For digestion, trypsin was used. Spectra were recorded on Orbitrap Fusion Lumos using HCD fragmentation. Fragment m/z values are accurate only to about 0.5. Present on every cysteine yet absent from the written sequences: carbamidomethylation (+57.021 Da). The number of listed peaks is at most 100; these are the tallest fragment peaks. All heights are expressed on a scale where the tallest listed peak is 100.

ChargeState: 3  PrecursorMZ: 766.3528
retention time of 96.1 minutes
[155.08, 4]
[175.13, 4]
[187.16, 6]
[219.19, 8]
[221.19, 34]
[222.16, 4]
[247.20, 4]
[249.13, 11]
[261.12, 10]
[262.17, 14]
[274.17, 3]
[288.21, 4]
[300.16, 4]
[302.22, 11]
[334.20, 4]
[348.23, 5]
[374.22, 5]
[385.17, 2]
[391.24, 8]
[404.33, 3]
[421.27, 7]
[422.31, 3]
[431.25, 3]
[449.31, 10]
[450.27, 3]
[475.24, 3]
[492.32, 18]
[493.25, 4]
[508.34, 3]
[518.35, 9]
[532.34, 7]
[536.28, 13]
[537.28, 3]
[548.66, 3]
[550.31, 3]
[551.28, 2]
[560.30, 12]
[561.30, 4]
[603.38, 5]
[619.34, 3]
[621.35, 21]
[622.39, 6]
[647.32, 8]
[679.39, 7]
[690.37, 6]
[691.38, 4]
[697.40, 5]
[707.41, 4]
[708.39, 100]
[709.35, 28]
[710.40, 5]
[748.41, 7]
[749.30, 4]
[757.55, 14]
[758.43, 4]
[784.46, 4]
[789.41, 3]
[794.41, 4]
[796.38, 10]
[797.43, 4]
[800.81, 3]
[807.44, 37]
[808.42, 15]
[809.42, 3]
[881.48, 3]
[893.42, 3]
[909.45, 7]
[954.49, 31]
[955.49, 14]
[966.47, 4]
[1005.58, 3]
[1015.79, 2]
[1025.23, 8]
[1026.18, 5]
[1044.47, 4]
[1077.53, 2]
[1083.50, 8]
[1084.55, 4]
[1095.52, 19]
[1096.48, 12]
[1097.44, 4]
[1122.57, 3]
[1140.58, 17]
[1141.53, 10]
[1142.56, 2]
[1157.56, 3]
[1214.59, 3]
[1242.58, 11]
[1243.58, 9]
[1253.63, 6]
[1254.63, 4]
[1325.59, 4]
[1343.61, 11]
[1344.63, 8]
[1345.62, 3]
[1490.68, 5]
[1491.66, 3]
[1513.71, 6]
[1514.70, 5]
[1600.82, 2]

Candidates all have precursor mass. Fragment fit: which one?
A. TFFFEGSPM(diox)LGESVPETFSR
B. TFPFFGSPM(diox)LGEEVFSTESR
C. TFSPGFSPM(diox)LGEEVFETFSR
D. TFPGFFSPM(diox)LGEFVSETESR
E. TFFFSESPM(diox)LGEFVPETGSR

D, which is TFPGFFSPM(diox)LGEFVSETESR.

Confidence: 90%
Peaks accounted for: 175.13: y(1) | 221.19: a(2) | 249.13: b(2) | 262.17: y(2) | 374.22: y(3)-NH3 | 391.24: y(3) | 475.24: y(4)-NH3 | 492.32: y(4) | 493.25: y(4) isotope | 532.34: b(5)-H2O | 550.31: b(5) | 603.38: y(5)-H2O | 621.35: y(5) | 622.39: y(5) isotope | 679.39: b(6)-H2O | 690.37: y(6)-H2O | 697.40: b(6) | 708.39: y(6) | 709.35: y(6) isotope | 757.55: y(13)++ | 784.46: b(7) | 789.41: y(7)-H2O | 800.81: y(14)++ | 807.44: y(7) | 808.42: y(7) isotope | 881.48: b(8) | 954.49: y(8) | 955.49: y(8) isotope | 1025.23: y(18)++ | 1044.47: b(9) | 1083.50: y(9) | 1084.55: y(9) isotope | 1122.57: y(10)-H2O | 1140.58: y(10) | 1141.53: y(10) isotope | 1157.56: b(10) | 1214.59: b(11) | 1253.63: y(11) | 1254.63: y(11) isotope | 1325.59: b(12)-H2O | 1343.61: b(12) | 1344.63: b(12) isotope | 1490.68: b(13) | 1491.66: b(13) isotope | 1513.71: y(13) | 1514.70: y(13) isotope | 1600.82: y(14)